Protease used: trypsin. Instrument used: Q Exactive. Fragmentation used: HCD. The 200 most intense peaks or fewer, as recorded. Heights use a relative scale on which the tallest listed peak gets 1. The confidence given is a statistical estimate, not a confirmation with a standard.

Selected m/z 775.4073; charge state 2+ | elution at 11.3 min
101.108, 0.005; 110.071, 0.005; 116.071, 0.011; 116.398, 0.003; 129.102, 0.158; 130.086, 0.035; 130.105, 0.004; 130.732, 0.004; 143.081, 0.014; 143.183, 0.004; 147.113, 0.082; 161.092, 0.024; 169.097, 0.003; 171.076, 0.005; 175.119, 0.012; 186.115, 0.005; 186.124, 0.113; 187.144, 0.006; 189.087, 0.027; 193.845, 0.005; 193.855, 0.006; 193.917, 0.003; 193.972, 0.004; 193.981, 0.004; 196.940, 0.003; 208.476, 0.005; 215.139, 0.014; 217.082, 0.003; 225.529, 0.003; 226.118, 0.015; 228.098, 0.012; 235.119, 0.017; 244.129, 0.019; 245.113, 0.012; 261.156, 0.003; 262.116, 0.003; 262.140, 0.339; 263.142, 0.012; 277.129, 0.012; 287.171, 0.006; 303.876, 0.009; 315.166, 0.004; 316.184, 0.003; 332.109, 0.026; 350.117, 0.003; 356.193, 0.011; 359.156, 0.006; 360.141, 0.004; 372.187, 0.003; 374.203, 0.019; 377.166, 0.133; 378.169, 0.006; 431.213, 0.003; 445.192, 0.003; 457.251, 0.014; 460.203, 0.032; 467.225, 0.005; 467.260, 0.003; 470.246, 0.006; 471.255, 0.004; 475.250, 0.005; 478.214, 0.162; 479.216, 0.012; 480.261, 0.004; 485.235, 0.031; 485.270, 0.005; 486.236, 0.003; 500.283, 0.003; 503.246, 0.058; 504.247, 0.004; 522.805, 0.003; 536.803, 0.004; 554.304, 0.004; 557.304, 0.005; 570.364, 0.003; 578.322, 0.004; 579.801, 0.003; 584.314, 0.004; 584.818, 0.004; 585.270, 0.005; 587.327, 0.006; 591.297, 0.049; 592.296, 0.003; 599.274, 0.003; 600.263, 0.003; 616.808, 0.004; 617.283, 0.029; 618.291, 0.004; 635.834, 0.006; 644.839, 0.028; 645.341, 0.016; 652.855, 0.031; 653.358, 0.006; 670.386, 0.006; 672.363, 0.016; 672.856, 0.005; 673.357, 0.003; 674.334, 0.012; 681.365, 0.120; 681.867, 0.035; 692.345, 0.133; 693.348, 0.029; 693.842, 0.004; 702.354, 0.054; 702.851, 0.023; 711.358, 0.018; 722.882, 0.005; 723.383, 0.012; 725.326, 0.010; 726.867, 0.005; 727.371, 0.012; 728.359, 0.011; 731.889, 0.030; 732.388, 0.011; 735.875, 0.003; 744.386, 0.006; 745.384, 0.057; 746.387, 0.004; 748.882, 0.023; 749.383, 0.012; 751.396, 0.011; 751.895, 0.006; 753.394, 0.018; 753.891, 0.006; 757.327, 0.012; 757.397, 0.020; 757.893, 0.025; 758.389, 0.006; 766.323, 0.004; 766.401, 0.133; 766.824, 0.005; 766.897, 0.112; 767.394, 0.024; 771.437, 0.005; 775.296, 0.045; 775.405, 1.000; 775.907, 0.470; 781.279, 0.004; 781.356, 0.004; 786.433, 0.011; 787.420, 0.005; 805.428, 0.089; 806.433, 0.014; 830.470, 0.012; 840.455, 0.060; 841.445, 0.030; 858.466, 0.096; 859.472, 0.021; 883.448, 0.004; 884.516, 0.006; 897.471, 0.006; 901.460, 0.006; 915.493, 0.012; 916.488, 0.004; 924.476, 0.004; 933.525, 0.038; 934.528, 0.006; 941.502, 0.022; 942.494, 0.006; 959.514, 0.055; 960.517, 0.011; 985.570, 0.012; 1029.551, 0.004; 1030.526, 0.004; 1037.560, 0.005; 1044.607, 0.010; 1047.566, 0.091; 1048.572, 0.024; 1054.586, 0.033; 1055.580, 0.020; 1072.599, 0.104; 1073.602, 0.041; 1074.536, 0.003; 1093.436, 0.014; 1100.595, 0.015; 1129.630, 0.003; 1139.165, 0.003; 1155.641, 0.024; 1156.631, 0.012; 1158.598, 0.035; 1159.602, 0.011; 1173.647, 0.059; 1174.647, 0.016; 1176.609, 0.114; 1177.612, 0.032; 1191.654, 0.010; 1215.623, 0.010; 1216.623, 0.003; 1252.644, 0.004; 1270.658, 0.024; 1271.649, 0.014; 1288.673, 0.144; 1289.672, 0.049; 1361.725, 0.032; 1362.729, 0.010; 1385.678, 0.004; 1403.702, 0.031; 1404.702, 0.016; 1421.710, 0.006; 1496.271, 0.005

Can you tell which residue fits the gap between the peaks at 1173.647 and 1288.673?
gap=115.026; residue=asparagine (N) with deamidation; residue mass=115.027

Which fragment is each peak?
147.11  y1
262.14  y2
377.17  y3
478.21  y4
591.30  y5
692.35  y6
805.43  y7
933.53  y8
1047.57  y9
1176.61  y10
652.86  y11^2+
1361.73  y12
681.37  y12^2+
731.89  y13^2+
189.09  b2
374.20  b4
503.25  b5
617.28  b6
745.38  b7
858.47  b8
959.51  b9
480.26  b9^2+
1072.60  b10
536.80  b10^2+
1173.65  b11
587.33  b11^2+
1288.67  b12
644.84  b12^2+
1403.70  b13
702.35  b13^2+
129.10  y1-H2O
130.09  y1-NH3
244.13  y2-H2O
245.11  y2-NH3
359.16  y3-H2O
360.14  y3-NH3
460.20  y4-H2O
674.33  y6-H2O
787.42  y7-H2O
1029.55  y9-H2O
1158.60  y10-H2O
579.80  y10-H2O^2+
672.36  y12-H2O^2+
672.86  y12-NH3^2+
722.88  y13-H2O^2+
723.38  y13-NH3^2+
171.08  b2-H2O
228.10  b3-H2O
356.19  b4-H2O
485.24  b5-H2O
599.27  b6-H2O
600.26  b6-NH3
727.37  b7-H2O
728.36  b7-NH3
840.46  b8-H2O
841.45  b8-NH3
941.50  b9-H2O
942.49  b9-NH3
1054.59  b10-H2O
1155.64  b11-H2O
578.32  b11-H2O^2+
1270.66  b12-H2O
635.83  b12-H2O^2+
1385.68  b13-H2O
161.09  a2
475.25  a5
830.47  a8
1044.61  a10
766.40  parent-H2O^2+
775.41  parent^2+
186.12  int. GK
187.14  int. IT-CO
215.14  int. IT
217.08  int. TN[+0.9840]
287.17  int. TGK
315.17  int. GKE
316.18  int. TIT
332.11  int. TN[+0.9840]D
372.19  int. KEN
431.21  int. TITN[+0.9840]
445.19  int. ITN[+0.9840]D
485.27  int. ENKI
500.28  int. KENK
101.11  immonium K
130.11  y1-H2O M+1
263.14  y2 M+1
378.17  y3 M+1
479.22  y4 M+1
486.24  b5-H2O M+1
504.25  b5 M+1
592.30  y5 M+1
618.29  b6 M+1
645.34  b12^2+ M+1
653.36  y11^2+ M+1
673.36  y12-NH3^2+ M+1
681.87  y12^2+ M+1
693.35  y6 M+1
702.85  b13^2+ M+1
732.39  y13^2+ M+1
746.39  b7 M+1
766.90  parent-H2O^2+ M+1
767.39  parent-H2O^2+ M+2
775.91  parent^2+ M+1
806.43  y7 M+1
859.47  b8 M+1
934.53  y8 M+1
960.52  b9 M+1
1048.57  y9 M+1
1055.58  b10-H2O M+1
1073.60  b10 M+1
1159.60  y10-H2O M+1
1174.65  b11 M+1
1177.61  y10 M+1
1289.67  b12 M+1
1362.73  y12 M+1
1404.70  b13 M+1

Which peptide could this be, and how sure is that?
  STGKENKITITN[+0.9840]DK: 99%

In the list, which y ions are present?
y1, y2, y3, y4, y5, y6, y7, y8, y9, y10, y11, y12 and y13.